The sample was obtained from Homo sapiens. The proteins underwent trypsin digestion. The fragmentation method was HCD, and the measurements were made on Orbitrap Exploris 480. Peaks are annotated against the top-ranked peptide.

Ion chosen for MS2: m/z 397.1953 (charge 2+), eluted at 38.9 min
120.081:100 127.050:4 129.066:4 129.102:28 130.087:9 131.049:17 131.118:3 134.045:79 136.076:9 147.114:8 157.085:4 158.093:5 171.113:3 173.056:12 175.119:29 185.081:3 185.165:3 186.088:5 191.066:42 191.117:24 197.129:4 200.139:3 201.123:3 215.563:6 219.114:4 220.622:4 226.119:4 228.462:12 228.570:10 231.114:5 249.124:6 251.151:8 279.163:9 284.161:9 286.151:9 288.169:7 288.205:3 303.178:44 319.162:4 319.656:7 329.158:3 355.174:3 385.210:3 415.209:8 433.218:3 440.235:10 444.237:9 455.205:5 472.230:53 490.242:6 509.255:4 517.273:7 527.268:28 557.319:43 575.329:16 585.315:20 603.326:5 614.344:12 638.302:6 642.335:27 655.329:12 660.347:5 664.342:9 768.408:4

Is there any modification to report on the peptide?
No, nothing to report.

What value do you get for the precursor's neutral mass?
Result 792.376 Da; calc: (m/z − 1.00728) × 2.

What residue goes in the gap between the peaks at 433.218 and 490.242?
The difference is 57.024, which corresponds to glycine (G), residue mass 57.021.

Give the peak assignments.
120.081	Imm-F
134.045	y1
171.113	internal-GL
173.056	y2-H2O
191.066	y2
249.124	a2
415.209	b3-H2O
433.218	b3
472.230	b4-H2O
490.242	b4
517.273	y5
575.329	a5
585.315	b5-H2O
603.326	b5
642.335	b6-H2O
660.347	b6
664.342	y6

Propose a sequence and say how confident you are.
1) EFRGLGD (0.99)

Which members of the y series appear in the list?
y1, y2, y5 and y6.

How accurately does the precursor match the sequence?
The m/z calculates to 397.1956, so the error is -0.7 ppm.